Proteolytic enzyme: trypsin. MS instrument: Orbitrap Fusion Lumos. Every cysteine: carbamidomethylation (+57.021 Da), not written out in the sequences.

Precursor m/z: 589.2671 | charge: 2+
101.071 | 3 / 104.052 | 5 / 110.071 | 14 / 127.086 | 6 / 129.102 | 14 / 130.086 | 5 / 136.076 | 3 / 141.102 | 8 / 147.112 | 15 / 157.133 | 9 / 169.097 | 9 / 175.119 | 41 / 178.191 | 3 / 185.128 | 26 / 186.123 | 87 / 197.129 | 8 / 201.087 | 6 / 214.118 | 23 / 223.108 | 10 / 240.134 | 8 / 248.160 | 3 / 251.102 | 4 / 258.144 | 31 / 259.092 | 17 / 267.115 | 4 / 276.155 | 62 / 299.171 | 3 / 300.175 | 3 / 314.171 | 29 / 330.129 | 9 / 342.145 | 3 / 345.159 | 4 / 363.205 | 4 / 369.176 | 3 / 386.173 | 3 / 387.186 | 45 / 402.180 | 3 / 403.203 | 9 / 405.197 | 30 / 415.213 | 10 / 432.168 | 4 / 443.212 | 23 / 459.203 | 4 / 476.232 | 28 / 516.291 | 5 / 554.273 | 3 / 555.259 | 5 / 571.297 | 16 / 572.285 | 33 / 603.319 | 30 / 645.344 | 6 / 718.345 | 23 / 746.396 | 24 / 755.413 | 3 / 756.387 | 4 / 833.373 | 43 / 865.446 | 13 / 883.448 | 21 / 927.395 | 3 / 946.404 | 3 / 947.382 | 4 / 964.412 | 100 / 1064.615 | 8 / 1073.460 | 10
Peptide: NVMDDSINNR (99%)
Modified residues: none; Calculated monoisotopic mass: 1176.5193 Da; Share of listed intensity explained: 38%; Bond coverage: 7 of 9; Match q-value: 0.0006
Peaks accounted for:
| m/z | ion |
|---|---|
| 104.052 | imm. M |
| 175.119 | y1 |
| 186.123 | a2 |
| 214.118 | b2 |
| 345.159 | b3 |
| 386.173 | y3-NH3 |
| 403.203 | y3 |
| 516.291 | y4 |
| 603.319 | y5 |
| 718.345 | y6 |
| 833.373 | y7 |
| 946.404 | y8-H2O |
| 947.382 | y8-NH3 |
| 964.412 | y8 |